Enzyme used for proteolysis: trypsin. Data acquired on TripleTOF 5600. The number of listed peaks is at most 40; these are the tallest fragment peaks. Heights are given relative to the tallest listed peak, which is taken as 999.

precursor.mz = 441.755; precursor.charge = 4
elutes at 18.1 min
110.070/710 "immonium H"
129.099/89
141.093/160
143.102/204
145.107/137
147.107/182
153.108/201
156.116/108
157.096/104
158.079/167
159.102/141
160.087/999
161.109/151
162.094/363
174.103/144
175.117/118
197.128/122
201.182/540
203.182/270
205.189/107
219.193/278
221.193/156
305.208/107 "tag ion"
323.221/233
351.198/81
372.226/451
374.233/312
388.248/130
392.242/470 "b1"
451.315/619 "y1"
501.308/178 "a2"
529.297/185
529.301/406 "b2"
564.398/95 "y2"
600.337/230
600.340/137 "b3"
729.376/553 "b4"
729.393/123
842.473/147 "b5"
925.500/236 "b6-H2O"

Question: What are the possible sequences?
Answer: {"[iTRAQ8plex]-SHAELTEQIK[iTRAQ8plex]": 0.99}

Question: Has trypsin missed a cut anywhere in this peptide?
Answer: Count: 0.

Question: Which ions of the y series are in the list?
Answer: y1 and y2.